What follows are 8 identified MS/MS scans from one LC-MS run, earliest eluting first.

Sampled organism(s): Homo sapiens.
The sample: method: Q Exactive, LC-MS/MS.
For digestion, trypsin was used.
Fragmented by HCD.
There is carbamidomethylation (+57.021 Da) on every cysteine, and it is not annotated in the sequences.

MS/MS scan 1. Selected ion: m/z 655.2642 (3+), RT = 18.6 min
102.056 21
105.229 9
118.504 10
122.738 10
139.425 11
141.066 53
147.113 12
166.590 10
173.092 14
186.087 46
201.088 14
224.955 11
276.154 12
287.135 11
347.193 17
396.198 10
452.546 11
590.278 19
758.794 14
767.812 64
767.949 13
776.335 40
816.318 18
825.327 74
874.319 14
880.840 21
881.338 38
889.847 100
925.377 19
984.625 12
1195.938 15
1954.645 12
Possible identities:
1. GGAEDERGEDGDGEQDAEK: 0.99
Modified residues: none | Source protein: Zinc finger CCHC domain-containing protein 2 (ZCCHC2, Q9C0B9) | Protein positions: 215-233 | Precursor neutral mass: 1962.771 Da
Identified fragments:
- imm. E, 102.06
- y1, 147.11
- int AE-CO, 173.09
- b3, 186.09
- int AE, 201.09
- y2, 276.15
- y5-NH3++, 287.14
- y3, 347.19
- y5, 590.28
- y14++, 767.81
- y7, 776.34
- y15-H2O++, 816.32
- y15++, 825.33
- y16-H2O++, 880.84
- y16-NH3++, 881.34
- y16++, 889.85
- y17++, 925.38

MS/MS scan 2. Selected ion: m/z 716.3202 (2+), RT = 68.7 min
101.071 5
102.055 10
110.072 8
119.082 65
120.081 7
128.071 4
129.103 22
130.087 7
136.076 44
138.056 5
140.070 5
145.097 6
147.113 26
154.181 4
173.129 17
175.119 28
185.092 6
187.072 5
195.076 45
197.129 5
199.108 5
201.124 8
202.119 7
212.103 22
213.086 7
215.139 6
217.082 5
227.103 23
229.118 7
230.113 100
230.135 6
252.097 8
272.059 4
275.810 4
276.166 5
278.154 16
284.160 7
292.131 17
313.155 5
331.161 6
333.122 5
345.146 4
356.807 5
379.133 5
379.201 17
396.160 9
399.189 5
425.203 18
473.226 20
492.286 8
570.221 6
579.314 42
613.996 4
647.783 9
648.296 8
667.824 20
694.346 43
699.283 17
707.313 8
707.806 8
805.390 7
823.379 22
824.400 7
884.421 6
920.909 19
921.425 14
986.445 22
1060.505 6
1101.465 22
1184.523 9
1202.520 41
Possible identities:
1. TQTDYEN[Deamidated]SLTMK: 0.99
Modified residues: deamidation on N7 | Source protein: Anoctamin-6 (ANO6, Q4KMQ2) | Protein positions: 542-553 | Precursor neutral mass: 1430.626 Da
Identified fragments:
- imm. Q, 101.07
- imm. E, 102.06
- y1-H2O, 129.10
- y1-NH3, 130.09
- imm. Y, 136.08
- y1, 147.11
- int SL-CO, 173.13
- int LT-H2O, 197.13
- int SL, 201.12
- a2, 202.12
- b2-H2O, 212.10
- b2-NH3, 213.09
- int LT, 215.14
- int TD, 217.08
- b2, 230.11
- y2, 278.15
- b3-H2O, 313.16
- b3, 331.16
- y3, 379.20
- y4, 492.29
- y5, 579.31
- y6, 694.35
- precursor-H2O++, 707.31
- precursor-NH3++, 707.81
- y7-H2O, 805.39
- y7, 823.38
- y8, 986.45
- y9, 1101.47
- y10-H2O, 1184.52
- y10, 1202.52

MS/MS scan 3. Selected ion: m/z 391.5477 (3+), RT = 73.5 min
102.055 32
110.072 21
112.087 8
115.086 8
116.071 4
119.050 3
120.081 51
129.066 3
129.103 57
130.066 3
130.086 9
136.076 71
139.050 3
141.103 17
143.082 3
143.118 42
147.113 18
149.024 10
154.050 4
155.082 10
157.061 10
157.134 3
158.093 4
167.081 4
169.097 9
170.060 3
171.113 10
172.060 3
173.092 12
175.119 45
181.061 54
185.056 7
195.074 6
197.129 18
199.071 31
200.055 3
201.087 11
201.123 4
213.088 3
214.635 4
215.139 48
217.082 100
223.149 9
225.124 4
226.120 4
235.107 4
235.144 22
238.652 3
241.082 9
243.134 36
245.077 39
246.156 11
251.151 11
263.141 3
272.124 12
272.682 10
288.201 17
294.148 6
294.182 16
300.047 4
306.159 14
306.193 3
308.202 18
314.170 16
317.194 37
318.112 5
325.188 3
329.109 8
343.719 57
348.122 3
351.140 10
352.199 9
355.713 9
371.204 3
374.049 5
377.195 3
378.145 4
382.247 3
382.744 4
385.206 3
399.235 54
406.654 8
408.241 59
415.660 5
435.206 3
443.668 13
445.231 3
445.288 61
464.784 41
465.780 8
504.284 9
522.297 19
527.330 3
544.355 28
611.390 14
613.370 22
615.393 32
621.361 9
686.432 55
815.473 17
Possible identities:
1. DEIEAAVKAAR: 0.99
Modified residues: none | Source protein: 2-aminomuconic semialdehyde dehydrogenase (ALDH8A1, Q9H2A2) | Protein positions: 45-55 | Precursor neutral mass: 1171.621 Da
Identified fragments:
- imm. E, 102.06
- imm. R-NH3, 112.09
- int AA-CO, 115.09
- int AA, 143.08
- int AV-CO, 143.12
- y1-NH3, 158.09
- int AV, 171.11
- int EA-CO, 173.09
- y1, 175.12
- int EA, 201.09
- y4-NH3++, 214.64
- int EI-CO, 215.14
- a2, 217.08
- y4++, 223.15
- int EI-H2O, 225.12
- int EI, 243.13
- b2, 245.08
- y2, 246.16
- int EAA, 272.12
- y5++, 272.68
- y6++, 308.20
- int IEA, 314.17
- y3, 317.19
- y7++, 343.72
- int IEAA, 385.21
- y8-H2O++, 399.24
- y8++, 408.24
- y4, 445.29
- y9++, 464.78
- y5-NH3, 527.33
- y5, 544.36
- y6, 615.39
- y7, 686.43
- y8, 815.47

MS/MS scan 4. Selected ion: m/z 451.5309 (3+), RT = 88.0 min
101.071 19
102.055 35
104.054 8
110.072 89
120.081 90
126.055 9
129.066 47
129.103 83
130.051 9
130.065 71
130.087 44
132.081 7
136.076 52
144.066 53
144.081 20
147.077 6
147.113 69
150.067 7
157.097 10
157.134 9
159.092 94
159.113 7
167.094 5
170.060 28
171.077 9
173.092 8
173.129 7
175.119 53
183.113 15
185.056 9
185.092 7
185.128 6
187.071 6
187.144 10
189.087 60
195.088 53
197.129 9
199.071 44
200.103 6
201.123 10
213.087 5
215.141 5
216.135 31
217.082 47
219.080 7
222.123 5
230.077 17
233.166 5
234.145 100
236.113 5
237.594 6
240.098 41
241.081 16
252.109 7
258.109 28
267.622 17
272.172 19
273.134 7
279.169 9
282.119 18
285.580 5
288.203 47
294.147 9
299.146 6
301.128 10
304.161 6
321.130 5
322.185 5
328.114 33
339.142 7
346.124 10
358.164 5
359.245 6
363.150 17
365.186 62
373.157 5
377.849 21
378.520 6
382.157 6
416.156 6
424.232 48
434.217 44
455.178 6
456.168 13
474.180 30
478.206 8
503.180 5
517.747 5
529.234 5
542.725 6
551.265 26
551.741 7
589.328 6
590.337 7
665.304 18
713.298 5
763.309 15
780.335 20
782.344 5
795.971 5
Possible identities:
1. DTEQVDNWMSK: 0.99
Modified residues: none | Source protein: Spectrin alpha chain, non-erythrocytic 1 (SPTAN1, Q13813) | Protein positions: 475-485 | Precursor neutral mass: 1351.571 Da
Identified fragments:
- imm. Q, 101.07
- imm. E, 102.06
- imm. M, 104.05
- y1-H2O, 129.10
- y1-NH3, 130.09
- y1, 147.11
- imm. W, 159.09
- a2, 189.09
- b2-H2O, 199.07
- y2-H2O, 216.14
- b2, 217.08
- y2, 234.15
- y4-NH3++, 267.62
- b3-H2O, 328.11
- b3, 346.12
- y3, 365.19
- y6-NH3++, 382.16
- int DNW, 416.16
- b4-H2O, 456.17
- b4, 474.18
- y4, 551.27
- y5, 665.30
- y6-NH3, 763.31
- y6, 780.34

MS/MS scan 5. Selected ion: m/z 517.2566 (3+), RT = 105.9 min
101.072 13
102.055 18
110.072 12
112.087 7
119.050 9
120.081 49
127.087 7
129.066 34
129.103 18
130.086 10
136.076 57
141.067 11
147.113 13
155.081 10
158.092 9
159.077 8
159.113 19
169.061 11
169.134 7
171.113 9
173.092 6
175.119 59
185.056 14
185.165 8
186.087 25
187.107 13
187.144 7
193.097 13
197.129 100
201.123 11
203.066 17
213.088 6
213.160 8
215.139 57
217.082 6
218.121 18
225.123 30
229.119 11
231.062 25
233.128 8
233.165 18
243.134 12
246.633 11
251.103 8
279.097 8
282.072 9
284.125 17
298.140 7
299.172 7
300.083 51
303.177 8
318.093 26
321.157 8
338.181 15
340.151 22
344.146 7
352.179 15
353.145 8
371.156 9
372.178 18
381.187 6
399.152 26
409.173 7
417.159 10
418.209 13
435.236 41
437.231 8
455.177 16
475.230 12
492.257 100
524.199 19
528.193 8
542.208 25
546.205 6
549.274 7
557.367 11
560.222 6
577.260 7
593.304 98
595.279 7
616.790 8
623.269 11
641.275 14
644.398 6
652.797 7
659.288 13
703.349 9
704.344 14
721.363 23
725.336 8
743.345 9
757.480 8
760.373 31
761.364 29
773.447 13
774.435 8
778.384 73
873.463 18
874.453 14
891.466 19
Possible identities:
1. EIDDSVLGQTGPYR: 0.99
Modified residues: none | Source protein: Mitochondrial import inner membrane translocase subunit TIM44 (TIMM44, O43615) | Protein positions: 189-202 | Precursor neutral mass: 1548.748 Da
Identified fragments:
- imm. Q, 101.07
- a1, 102.06
- imm. R-NH3, 112.09
- int GP-CO, 127.09
- imm. Y, 136.08
- int TG-H2O, 141.07
- int GP, 155.08
- y1-NH3, 158.09
- int TG, 159.08
- int SV-CO, 159.11
- int LG, 171.11
- y1, 175.12
- int DS-H2O, 185.06
- int VL-CO, 185.17
- int GQ, 186.09
- int SV, 187.11
- int ID-CO, 201.12
- int DS, 203.07
- int VL, 213.16
- a2, 215.14
- y3++, 218.12
- b2-H2O, 225.12
- int ID, 229.12
- int DD, 231.06
- b2, 243.13
- y4++, 246.63
- int LGQ, 299.17
- int DDS-H2O, 300.08
- int DDS, 318.09
- y2-NH3, 321.16
- y2, 338.18
- b3-H2O, 340.15
- int IDD, 344.15
- y6-H2O++, 352.18
- int DDSV, 417.16
- y3-NH3, 418.21
- y3, 435.24
- y8-H2O++, 437.23
- b4-H2O, 455.18
- y4-NH3, 475.23
- y4, 492.26
- b5-H2O, 542.21
- b5, 560.22
- y5, 593.30
- b6-H2O, 641.28
- b6, 659.29
- y6-H2O, 703.35
- y6, 721.36
- y7-H2O, 760.37
- y7-NH3, 761.36
- y7, 778.38
- y8-H2O, 873.46
- y8, 891.47

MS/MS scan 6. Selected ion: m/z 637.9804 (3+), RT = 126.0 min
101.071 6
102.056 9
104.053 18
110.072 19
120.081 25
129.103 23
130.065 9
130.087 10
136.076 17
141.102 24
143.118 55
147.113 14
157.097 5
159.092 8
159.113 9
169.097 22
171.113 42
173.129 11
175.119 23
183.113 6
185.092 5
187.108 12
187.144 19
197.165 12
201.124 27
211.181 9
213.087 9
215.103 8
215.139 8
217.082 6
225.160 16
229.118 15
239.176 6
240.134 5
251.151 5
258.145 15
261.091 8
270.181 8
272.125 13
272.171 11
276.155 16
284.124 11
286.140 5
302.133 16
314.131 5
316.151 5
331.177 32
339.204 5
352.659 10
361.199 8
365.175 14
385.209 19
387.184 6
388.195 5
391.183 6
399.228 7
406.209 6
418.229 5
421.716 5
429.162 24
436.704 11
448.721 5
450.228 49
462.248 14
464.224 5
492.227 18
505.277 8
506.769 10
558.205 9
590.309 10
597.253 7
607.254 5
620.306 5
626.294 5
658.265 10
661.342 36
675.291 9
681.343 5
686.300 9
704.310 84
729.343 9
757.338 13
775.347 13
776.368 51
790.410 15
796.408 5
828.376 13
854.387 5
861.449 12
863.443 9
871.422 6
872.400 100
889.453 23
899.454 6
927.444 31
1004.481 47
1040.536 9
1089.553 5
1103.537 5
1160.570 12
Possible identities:
1. GLMELHM[Oxidation]VLPAPDTDEK: 0.95
Modified residues: oxidation on M7 | Source protein: Stalled ribosome sensor GCN1 (GCN1, Q92616) | Protein positions: 1105-1121 | Precursor neutral mass: 1910.919 Da
Identified fragments:
- imm. E, 102.06
- imm. M, 104.05
- imm. H, 110.07
- y1-H2O, 129.10
- y1-NH3, 130.09
- a2, 143.12
- y1, 147.11
- b2, 171.11
- y2-H2O, 258.15
- y2, 276.16
- int APD, 284.12
- y6++, 352.66
- y3, 391.18
- int PDTD, 429.16
- y8++, 436.70
- b8++, 464.22
- y4, 492.23
- int PDTDE, 558.21
- int PAPDTD, 597.25
- y5, 607.25
- b6, 681.34
- y6-H2O, 686.30
- y6, 704.31
- y7-H2O, 757.34
- y7, 775.35
- b7, 828.38
- y8-H2O, 854.39
- b8-CH4SO, 863.44
- y8, 872.40
- a8, 899.45
- b8, 927.44
- b9, 1040.54

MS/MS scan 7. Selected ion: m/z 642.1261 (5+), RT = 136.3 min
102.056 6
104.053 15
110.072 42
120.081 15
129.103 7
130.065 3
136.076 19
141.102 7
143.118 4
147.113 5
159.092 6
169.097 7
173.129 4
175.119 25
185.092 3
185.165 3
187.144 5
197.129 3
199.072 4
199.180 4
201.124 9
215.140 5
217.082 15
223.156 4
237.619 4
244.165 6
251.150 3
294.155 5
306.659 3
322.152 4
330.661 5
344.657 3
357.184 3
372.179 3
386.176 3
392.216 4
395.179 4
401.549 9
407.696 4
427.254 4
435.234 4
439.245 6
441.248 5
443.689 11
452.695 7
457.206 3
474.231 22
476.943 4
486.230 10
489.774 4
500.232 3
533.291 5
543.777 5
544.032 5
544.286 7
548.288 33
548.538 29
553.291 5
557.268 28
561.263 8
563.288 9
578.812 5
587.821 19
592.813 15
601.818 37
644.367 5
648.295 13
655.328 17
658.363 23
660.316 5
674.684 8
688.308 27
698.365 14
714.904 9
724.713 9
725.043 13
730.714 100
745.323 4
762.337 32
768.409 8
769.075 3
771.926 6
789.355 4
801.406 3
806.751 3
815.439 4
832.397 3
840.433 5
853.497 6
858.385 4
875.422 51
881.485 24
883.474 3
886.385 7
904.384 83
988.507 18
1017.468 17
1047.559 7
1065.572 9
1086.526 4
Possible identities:
1. AREEAMTDLPAGDRLTGIPSHILNSSPSDR: 0.99
Modified residues: none | Source protein: Death domain-containing protein CRADD (CRADD, P78560) | Protein positions: 89-118 | Precursor neutral mass: 3205.594 Da
Identified fragments:
- imm. E, 102.06
- imm. M, 104.05
- imm. H, 110.07
- int PA-CO, 141.10
- int PA, 169.10
- y1, 175.12
- int PS, 185.09
- int LT-CO, 187.14
- int LT-H2O, 197.13
- int TD-H2O, 199.07
- int LT, 215.14
- int TD, 217.08
- int HI-CO, 223.16
- y4++, 237.62
- int HI, 251.15
- int PSH, 322.15
- b6++, 344.66
- b3, 357.18
- b7-H2O++, 386.18
- b7++, 395.18
- int IPSH, 435.23
- b8-H2O++, 443.69
- b8++, 452.70
- y4-NH3, 457.21
- y4, 474.23
- b4, 486.23
- b9-H2O++, 500.23
- b5, 557.27
- y5, 561.26
- y10++, 563.29
- y6, 648.30
- y12++, 655.33
- a6, 660.32
- y19+++, 674.68
- b6, 688.31
- y20+++, 698.37
- y21+++, 730.71
- y7, 762.34
- y22+++, 768.41
- b7, 789.36
- y23+++, 806.75
- y24+++, 840.43
- y8, 875.42
- b8, 904.38
- y9, 988.51
- b9, 1017.47

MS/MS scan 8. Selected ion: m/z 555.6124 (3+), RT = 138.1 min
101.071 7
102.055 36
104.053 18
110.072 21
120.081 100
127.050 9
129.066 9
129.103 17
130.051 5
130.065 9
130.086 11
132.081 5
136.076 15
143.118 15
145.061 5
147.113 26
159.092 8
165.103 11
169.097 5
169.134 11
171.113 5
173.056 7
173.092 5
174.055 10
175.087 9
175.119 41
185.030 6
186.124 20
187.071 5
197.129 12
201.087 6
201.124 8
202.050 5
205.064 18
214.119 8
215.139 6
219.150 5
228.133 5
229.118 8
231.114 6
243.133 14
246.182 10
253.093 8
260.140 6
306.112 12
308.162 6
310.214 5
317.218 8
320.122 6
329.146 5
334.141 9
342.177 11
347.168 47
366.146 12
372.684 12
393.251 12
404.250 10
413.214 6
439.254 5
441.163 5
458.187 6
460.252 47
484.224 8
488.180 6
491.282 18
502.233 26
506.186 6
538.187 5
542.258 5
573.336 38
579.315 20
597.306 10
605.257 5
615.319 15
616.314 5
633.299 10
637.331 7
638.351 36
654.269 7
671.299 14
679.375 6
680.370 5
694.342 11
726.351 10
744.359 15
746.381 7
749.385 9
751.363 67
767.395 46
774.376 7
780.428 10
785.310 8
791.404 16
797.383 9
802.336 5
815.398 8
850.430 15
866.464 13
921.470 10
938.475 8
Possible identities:
1. M[Oxidation]GTPVLEAVGDGEFVK: 0.99
Modified residues: oxidation on M1 | Source protein: Phosphoenolpyruvate carboxykinase, cytosolic [GTP] (PCK1, P35558) | Protein positions: 176-191 | Precursor neutral mass: 1663.815 Da
Identified fragments:
- imm. E, 102.06
- imm. M, 104.05
- imm. F, 120.08
- y1-H2O, 129.10
- y1-NH3, 130.09
- y1, 147.11
- y3++, 197.13
- b2, 205.06
- int AVG, 228.13
- y2, 246.18
- b3, 306.11
- int PVL, 310.21
- int VGDG, 329.15
- int GEF, 334.14
- y3, 393.25
- int PVLE, 439.25
- b5-H2O, 484.22
- b5, 502.23
- y5, 579.32
- b6-H2O, 597.31
- b6, 615.32
- y6, 694.34
- b7-H2O, 726.35
- b7, 744.36
- y7, 751.36
- b8-H2O, 797.38
- b8, 815.40
- y8, 850.43
- y9, 921.47